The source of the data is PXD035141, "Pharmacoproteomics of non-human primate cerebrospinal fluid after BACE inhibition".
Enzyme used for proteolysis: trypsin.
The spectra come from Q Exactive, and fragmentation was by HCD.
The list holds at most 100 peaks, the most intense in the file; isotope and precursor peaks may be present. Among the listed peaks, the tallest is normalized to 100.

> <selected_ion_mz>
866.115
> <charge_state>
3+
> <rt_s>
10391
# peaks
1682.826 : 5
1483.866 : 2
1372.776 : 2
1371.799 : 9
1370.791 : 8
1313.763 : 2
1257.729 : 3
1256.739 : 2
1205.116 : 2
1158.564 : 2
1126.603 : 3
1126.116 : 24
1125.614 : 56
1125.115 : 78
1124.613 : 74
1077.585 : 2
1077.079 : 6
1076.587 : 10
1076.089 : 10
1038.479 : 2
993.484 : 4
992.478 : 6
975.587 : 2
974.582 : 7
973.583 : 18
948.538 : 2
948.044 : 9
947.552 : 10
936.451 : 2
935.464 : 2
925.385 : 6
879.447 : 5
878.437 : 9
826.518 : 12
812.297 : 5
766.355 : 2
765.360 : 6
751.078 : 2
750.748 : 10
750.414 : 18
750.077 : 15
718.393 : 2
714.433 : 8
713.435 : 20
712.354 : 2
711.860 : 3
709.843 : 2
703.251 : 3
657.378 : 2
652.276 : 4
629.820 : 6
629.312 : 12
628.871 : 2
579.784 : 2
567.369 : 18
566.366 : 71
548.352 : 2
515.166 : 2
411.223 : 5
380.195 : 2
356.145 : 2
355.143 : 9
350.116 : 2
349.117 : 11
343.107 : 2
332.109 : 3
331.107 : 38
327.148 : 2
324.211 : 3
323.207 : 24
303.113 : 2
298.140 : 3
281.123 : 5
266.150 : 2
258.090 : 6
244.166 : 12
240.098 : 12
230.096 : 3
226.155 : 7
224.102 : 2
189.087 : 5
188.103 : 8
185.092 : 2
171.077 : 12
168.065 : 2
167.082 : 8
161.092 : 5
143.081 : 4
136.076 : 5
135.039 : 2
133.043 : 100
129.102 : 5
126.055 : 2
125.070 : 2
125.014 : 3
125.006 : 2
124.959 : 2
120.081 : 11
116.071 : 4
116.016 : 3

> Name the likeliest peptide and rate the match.
STC[+57.0215]PPC[+57.0215]PAELLGGPSVFLFPPKPK
Chance of being right: 99%

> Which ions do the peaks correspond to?
120.081 Imm-F, 129.102 y1-H2O, 133.043 Imm-C(cam), 161.092 a2, 167.082 internal PS-H2O, 171.077 b2-H2O, 185.092 internal PS, 189.087 b2, 226.155 y2-H2O, 230.096 internal C[+57.0215]P-CO, 244.166 y2, 258.090 internal C[+57.0215]P, 298.140 internal PAE, 323.207 internal PPK, 324.211 internal PPK M+1, 331.107 b3-H2O, 332.109 b3-H2O M+1, 349.117 b3, 355.143 internal C[+57.0215]PP, 356.145 internal C[+57.0215]PP M+1, 411.223 internal PAEL, 566.366 y5, 567.369 y5 M+1, 628.871 y11++, 652.276 internal PPC[+57.0215]PAE, 657.378 y12++, 703.251 b6, 713.435 y6, 714.433 y6 M+1, 750.077 y21+++, 750.414 y21+++ M+1, 750.748 y21+++ M+2, 751.078 y21+++ M+3, 826.518 y7, 947.552 y18++, 973.583 y8, 974.582 y8 M+1, 975.587 y8 M+2, 1076.089 y20++, 1076.587 y20++ M+1, 1077.079 y20++ M+2, 1077.585 y20++ M+3, 1124.613 y21++, 1125.115 y21++ M+1, 1125.614 y21++ M+2, 1126.116 y21++ M+3, 1256.739 y11, 1313.763 y12, 1370.791 y13, 1371.799 y13 M+1, 1483.866 y14